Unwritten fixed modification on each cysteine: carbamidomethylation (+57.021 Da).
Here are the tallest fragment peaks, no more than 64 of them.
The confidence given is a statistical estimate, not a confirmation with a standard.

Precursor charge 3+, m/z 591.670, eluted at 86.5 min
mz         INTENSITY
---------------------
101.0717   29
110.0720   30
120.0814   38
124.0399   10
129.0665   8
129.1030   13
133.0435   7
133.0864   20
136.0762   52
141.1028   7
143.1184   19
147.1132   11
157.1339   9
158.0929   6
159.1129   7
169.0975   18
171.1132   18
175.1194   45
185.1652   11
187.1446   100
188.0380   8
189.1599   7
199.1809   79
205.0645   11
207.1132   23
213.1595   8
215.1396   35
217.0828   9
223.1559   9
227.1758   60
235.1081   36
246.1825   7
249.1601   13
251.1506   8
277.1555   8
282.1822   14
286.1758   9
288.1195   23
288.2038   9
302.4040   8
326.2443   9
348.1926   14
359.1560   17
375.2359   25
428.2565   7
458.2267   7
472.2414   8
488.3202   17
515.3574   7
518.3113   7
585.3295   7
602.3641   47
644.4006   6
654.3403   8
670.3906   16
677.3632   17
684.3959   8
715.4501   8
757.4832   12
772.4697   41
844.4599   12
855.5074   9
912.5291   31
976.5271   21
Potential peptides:
* ILVATDAIGM[Oxidation]GLNLSIR 0.99
Mods: oxidation on M10 | Molecular formula: C77H137N21O24S | Share of listed intensity explained: 38% | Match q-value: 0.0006 | Protein match: ATP-dependent RNA helicase SUPV3L1, mitochondrial (SUPV3L1, Q8IYB8) | Protein positions: 420-436
Matched peaks:
y1-NH3: 158.09
y1: 175.12
a2: 199.18
b2: 227.18
int ATD: 288.12
y2: 288.20
b3: 326.24
int ATDA: 359.16
y3: 375.24
y4: 488.32
y5: 602.36
b7: 684.40
y6: 715.45
y7: 772.47
y8-CH4SO: 855.51
y9-CH4SO: 912.53
y9: 976.53

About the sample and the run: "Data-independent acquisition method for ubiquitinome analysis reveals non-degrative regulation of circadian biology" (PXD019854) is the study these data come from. Sample origin: Homo sapiens. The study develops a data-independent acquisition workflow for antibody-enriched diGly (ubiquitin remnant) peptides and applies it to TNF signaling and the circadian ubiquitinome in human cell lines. Lysis in SDC buffer, reduction/alkylation, trypsin/LysC digestion; basic reversed-phase fractionation into 96 fractions concatenated into pools; K-ε-GG antibody diGly enrichment; nanoLC (50 cm C18) on Q Exactive HF-X, DDA Top12 HCD for library. The sample: strain: U2OS; material: cells; treatment: MG132 (proteasome inhibitor); dose: 10 µM; time: 4 h; medium: DMEM with 10% fetal bovine serum; extract: diGly (K-ε-GG) antibody enrichment; fraction: pool P1. Protein digestion was performed with trypsin. Tandem mass spectra were obtained by HCD.